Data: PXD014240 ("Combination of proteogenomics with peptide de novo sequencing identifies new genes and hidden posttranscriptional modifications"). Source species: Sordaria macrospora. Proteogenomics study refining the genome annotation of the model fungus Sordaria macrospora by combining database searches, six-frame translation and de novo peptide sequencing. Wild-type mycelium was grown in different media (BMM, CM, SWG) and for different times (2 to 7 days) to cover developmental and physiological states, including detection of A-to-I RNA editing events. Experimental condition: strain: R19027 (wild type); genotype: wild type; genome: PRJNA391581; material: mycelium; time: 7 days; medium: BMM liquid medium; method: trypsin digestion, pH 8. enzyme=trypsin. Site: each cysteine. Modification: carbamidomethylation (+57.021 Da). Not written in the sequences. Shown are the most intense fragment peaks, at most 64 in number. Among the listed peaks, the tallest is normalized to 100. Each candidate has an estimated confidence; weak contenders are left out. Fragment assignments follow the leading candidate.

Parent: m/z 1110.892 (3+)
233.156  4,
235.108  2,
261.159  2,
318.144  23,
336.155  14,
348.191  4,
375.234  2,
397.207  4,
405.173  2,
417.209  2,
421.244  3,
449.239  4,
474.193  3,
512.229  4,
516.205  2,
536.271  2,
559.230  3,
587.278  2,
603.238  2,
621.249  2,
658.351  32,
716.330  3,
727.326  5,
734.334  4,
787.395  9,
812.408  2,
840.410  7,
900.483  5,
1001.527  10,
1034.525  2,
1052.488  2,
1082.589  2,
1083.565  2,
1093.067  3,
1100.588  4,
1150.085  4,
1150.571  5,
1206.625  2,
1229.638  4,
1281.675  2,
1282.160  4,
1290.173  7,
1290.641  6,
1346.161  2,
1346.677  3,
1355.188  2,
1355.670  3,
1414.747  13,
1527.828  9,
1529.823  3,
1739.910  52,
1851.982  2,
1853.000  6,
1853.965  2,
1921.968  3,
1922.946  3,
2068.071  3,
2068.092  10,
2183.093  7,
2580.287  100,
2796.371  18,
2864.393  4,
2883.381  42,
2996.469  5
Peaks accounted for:
1739.910 → y16
658.351 → y6
318.144 → b3-H2O
336.155 → b3
1414.747 → y13
2068.092 → y19
1001.527 → y9
1527.828 → y14
787.395 → y7
2183.093 → y20
1290.173 → y24²⁺
1853.000 → y17
900.483 → y8
1229.638 → y11
734.334 → b7-H2O
2864.393 → y27-H2O
397.207 → int PAID
1100.588 → y10
348.191 → int SFI
449.239 → b4
421.244 → a4
375.234 → y3
1082.589 → y10-H2O
536.271 → b5
1346.161 → y25-NH3²⁺
235.108 → int SF
1083.565 → y10-NH3
261.159 → int FI
Proposed sequence: TSFISSEPAIDDSQLPDLGKEVTLEPGETVR
Assignment confidence: 0.99
Mods: none
Formula: C144H232N36O54
Intensity explained: 48%
Cleavages seen: 17 of 30
Neutral mass: 3329.654 Da